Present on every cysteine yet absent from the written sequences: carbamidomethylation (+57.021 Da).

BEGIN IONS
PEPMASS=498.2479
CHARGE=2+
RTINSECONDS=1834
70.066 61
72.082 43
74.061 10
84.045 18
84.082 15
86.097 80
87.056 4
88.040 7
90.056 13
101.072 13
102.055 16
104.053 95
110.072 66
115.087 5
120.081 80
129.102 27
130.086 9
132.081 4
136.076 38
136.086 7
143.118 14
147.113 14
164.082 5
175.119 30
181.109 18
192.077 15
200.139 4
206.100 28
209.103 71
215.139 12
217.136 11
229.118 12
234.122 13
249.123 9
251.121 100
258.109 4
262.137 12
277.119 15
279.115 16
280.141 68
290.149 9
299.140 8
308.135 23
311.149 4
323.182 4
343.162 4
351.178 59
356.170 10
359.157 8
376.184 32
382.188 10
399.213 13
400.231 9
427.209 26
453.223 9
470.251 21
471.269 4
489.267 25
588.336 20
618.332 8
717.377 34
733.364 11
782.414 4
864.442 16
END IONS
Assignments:
y1 +K	147.113
y2 +D	262.137
y3 +N	376.184
y4 +I	489.267
y5 +V	588.336
y6 +E	717.377
y7 +F	864.442
b2 +MF	279.115
y1-H2O	129.102
y1-NH3	130.086
y3-NH3	359.157
a2	251.121
int EV	229.118
int FE-CO	249.123
int FE	277.119
int IND	343.162
V immonium	72.082
E-H2O immonium	84.045
K-NH3 immonium	84.082
L/I immonium	86.097
N immonium	87.056
D immonium	88.040
E immonium	102.055
M immonium	104.053
F immonium	120.081
Top candidate: MFEVINDK (prob. 0.99)
Molecular formula: C44H70N10O14S; Calculated mass: 994.4794 Da; Precursor mass error: +1.9 ppm; Intensity explained: 49%; Bond coverage: 7 of 7; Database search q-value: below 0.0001; From protein: STAS domain-containing protein (MXAN_0670, Q1DEI5); Protein positions: 9-16; Protein's organism: Myxococcus xanthus; Measured neutral mass: 994.481 Da; Order taken from the database: none

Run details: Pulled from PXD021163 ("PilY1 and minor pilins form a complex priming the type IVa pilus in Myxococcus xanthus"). The sample analysed here came from Myxococcus xanthus DK 1622. Sample conditions: strain: DK1622 derivative. The protein sample was treated with trypsin for digestion. Instrument used: Q Exactive.